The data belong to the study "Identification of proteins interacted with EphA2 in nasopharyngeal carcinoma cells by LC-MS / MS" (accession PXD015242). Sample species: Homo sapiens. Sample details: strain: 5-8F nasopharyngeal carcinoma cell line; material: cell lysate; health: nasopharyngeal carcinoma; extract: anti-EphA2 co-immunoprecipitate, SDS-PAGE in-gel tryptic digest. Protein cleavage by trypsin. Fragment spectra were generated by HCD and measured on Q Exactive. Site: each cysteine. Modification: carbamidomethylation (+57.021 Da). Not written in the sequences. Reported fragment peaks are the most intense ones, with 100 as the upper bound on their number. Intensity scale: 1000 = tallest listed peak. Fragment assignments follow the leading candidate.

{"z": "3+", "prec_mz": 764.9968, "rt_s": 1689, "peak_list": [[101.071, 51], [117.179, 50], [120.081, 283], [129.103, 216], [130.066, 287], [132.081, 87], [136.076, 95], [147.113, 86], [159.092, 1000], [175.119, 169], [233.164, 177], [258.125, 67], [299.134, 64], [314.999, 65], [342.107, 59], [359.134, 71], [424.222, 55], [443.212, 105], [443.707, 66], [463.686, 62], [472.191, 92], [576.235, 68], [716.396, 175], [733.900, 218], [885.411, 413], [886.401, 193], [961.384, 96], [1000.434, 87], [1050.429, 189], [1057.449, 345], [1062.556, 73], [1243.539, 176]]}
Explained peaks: 147.11 -> y1, 424.22 -> y3, 885.41 -> y7, 443.21 -> y7²⁺, 1000.43 -> y8, 1057.45 -> y9, 1243.54 -> y10, 1050.43 -> b10, 129.10 -> y1-H2O, 258.13 -> b2-H2O, 961.38 -> b9-H2O, 299.13 -> int. PNS, 359.13 -> int. WGD, 136.08 -> imm Y, 159.09 -> imm W
Likeliest peptide: KM(ox)DIDDGTSAWGDPNSYNYK (90%)
Molecular formula: C98H141N25O37S
Theoretical neutral mass: 2291.9641 Da
Error: +2.0 ppm
Intensity explained: 59%
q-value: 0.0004